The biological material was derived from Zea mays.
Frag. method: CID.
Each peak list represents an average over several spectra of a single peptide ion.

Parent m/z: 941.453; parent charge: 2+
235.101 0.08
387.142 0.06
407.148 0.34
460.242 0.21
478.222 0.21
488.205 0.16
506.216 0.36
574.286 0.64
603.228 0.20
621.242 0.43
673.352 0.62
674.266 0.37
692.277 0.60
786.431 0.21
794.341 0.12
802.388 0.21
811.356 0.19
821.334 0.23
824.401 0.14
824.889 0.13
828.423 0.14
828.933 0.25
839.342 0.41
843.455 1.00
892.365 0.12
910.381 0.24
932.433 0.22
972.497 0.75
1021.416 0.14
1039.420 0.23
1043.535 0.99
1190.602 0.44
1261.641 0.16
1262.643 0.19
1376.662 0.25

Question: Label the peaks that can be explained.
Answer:
ion	m/z
b2	235.101
internal GDVD	387.142
b4	407.148
y4	460.242
a5	478.222
b5-H2O	488.205
b5	506.216
y5	574.286
b6-H2O	603.228
b6	621.242
y6	673.352
b7-H2O	674.266
b7	692.277
y7	786.431
a8	811.356
b8-H2O	821.334
b8	839.342
y8	843.455
b9-H2O	892.365
b9	910.381
precursor-H2O 2+	932.433
y9	972.497
b10-H2O	1021.416
b10	1039.420
y10	1043.535
y11	1190.602
y12	1261.641
y12 iso1	1262.643
y13	1376.662

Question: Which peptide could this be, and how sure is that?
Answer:
#1 SFGDVDAFAEGLVNGLDR (almost certain)

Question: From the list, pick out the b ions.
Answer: b2, b4, b5, b6, b7, b8, b9 and b10.